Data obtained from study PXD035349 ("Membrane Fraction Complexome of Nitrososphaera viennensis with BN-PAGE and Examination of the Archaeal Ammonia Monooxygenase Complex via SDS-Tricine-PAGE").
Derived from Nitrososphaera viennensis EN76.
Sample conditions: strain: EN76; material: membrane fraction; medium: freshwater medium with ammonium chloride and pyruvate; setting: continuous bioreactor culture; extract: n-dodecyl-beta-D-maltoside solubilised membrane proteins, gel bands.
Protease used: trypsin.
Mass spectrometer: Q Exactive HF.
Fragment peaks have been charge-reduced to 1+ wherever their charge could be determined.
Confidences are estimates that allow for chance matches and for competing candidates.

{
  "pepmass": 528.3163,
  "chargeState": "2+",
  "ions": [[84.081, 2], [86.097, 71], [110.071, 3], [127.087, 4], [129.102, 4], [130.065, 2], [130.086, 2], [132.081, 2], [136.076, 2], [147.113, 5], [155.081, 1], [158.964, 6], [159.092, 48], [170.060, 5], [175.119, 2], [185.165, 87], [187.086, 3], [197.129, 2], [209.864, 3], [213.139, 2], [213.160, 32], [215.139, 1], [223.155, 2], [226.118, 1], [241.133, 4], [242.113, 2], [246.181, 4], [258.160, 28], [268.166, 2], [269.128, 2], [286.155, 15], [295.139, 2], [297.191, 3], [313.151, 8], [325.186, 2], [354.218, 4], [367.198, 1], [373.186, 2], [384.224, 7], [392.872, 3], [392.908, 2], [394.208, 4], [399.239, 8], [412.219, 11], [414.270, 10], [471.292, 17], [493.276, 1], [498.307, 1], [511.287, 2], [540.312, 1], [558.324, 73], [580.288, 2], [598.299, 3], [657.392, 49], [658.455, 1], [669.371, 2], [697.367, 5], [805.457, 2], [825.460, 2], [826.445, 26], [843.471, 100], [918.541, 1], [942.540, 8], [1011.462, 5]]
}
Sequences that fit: {"IVWVSGPAVK": "99%"}
Modified residues: none; Precursor error: +0.5 ppm; Share of listed intensity explained: 86%; Bonds covered: 8 of 9; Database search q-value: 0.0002; Stretches of unproven order: P7-A8
Fragment assignments: 147.113 -> y1 +K, 246.181 -> y2 +V, 414.270 -> y4 +PA, 471.292 -> y5 +G, 558.324 -> y6 +S, 657.392 -> y7 +V, 843.471 -> y8 +W, 942.540 -> y9 +V, 213.160 -> b2 +IV, 399.239 -> b3 +W, 498.307 -> b4 +V, 129.102 -> y1-H2O, 130.086 -> y1-NH3, 540.312 -> y6-H2O, 825.460 -> y8-H2O, 826.445 -> y8-NH3, 185.165 -> a2, 127.087 -> int. GP-CO, 155.081 -> int. GP, 226.118 -> int. GPA, 242.113 -> int. SGP, 258.160 -> int. VW-CO, 268.166 -> int. PAV, 286.155 -> int. VW, 313.151 -> int. SGPA, 325.186 -> int. GPAV, 373.186 -> int. WVS, 84.081 -> Imm-K-NH3, 86.097 -> Imm-L/I, 159.092 -> Imm-W